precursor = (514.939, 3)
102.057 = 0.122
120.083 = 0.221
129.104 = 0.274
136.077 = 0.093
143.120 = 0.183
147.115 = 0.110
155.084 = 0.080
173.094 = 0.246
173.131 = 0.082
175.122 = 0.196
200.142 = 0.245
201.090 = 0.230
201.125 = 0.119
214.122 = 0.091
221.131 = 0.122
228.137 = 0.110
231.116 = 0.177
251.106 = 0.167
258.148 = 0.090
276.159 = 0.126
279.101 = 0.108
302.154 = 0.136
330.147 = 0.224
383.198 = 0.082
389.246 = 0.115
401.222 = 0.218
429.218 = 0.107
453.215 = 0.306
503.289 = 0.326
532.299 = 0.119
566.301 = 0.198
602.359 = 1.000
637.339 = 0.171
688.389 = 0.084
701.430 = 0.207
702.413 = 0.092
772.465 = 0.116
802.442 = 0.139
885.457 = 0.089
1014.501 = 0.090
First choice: AESLKEFTAIYDR (confident, 99%)
Formula: C69H107N17O23
Monoisotopic mass: 1541.7726 Da
Cleavages seen: 7 of 12
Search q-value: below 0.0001
Precursor neutral mass: 1541.795 Da
Ions assigned: imm. E at 102.057; imm. F at 120.083; imm. Y at 136.077; a2 at 173.094; y1 at 175.122; b2 at 201.090; b4-H2O at 383.198; y3 at 453.215; y4 at 566.301; y5 at 637.339; y7 at 885.457; y8 at 1014.501

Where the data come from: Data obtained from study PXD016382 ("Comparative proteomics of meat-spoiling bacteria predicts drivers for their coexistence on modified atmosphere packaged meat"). Recorded for this sample: material: bacterial cells; medium: meat simulation medium; time: exponential growth phase. Protease used: trypsin. These are HCD spectra acquired on Q Exactive HF-X.